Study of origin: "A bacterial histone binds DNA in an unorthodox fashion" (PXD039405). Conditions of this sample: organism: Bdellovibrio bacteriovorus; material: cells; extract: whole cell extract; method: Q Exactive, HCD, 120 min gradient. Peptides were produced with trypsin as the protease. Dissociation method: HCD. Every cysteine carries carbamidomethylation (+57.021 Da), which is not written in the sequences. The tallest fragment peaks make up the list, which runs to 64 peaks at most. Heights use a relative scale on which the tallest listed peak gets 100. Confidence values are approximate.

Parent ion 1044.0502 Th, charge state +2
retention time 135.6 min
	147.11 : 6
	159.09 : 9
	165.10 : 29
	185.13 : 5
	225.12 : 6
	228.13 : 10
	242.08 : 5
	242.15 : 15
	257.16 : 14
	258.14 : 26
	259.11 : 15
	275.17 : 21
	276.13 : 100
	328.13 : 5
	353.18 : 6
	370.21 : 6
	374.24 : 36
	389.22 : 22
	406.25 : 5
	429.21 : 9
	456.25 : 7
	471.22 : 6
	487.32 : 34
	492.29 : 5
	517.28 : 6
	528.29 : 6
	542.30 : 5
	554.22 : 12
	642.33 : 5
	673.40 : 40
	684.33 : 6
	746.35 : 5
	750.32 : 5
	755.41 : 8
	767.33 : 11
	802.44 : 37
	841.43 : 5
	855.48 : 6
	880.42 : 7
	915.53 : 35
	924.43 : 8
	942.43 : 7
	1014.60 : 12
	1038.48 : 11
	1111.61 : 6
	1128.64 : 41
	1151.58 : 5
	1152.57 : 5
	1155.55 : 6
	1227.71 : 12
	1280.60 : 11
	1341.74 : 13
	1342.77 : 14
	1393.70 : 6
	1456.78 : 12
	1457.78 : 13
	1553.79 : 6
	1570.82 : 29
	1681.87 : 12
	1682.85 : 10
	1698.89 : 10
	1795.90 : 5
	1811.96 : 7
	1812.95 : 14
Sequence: FQLQNDNVNVIEWLVQK (confidence 0.99)
PTMs: none; Calculated mass: 2086.0847 Da; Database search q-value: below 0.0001; From protein: Cytochrome c biogenesis protein (B9G79_10850, A0A1Z3N979); Location: 203-219; Species: Bdellovibrio bacteriovorus; Measured neutral mass: 2086.086 Da
Peak labels: b2 (276.13); y9 (1128.64); y5 (673.40); y6 (802.44); y3 (374.24); y7 (915.53); y4 (487.32); y13 (1570.82); y2-NH3 (258.14); b3 (389.22); y2 (275.17); int(QL) (242.15); b2-NH3 (259.11); y2-H2O (257.16); y11 (1341.74); y12 iso1 (1457.78); y12 (1456.78); y10 (1227.71); y8 (1014.60); y14 (1698.89); int(VQ) (228.13); int(IEW) (429.21); imm W (159.09); b8-NH3 (942.43); int(NVIE) (456.25); y15 (1811.96); int(VIEW) (528.29); b4 (517.28); int(LQND) (471.22); int(QLQ) (370.21); y13-NH3 (1553.79); y1 (147.11); b10-NH3 (1155.55); y9-NH3 (1111.61); b6 (746.35); b15-NH3 (1795.90); int(IEWL) (542.30); y14-NH3²⁺ (841.43)